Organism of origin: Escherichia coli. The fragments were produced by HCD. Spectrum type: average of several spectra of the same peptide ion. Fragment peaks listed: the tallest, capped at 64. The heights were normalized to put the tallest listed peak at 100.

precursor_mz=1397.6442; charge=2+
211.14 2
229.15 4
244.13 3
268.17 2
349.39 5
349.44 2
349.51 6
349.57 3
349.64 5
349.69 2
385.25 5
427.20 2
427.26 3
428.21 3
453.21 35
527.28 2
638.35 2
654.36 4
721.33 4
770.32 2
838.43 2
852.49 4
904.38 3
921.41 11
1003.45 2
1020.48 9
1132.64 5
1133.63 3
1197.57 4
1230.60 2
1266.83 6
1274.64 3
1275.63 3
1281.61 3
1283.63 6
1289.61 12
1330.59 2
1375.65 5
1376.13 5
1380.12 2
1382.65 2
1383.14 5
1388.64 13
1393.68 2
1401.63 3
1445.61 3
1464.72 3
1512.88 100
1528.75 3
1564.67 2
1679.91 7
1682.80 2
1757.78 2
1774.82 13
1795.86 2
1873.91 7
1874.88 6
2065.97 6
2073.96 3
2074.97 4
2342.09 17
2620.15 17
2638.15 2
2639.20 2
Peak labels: 211.14 [int PL], 453.21 [y3], 721.33 [b6], 770.32 [y6], 904.38 [b8-NH3], 921.41 [b8], 1003.45 [b9-NH3], 1020.48 [b9], 1230.60 [b11], 1289.61 [y22^2], 1330.59 [y11], 1375.65 [b12-H2O], 1388.64 [prec-H2O^2], 1393.68 [b12], 1401.63 [y12], 1464.72 [b13], 1564.67 [y13], 1682.80 [b15], 1757.78 [y15-NH3], 1774.82 [y15], 1795.86 [b16], 1873.91 [y16], 1874.88 [y16+i], 2073.96 [y18], 2074.97 [y18+i], 2342.09 [b21], 2620.15 [b23]
Peptide: SENAYRAEVPLYASMLTQAMDYDR (0.99)
Monoisotopic mass: 2793.2738 Da
Share of listed intensity explained: 44%
Residues whose order the peaks leave open: S1-E2, N3-R6, A7-E8, P10-L11, S14-M15, T17-Q18, A19-D21, Y22-D23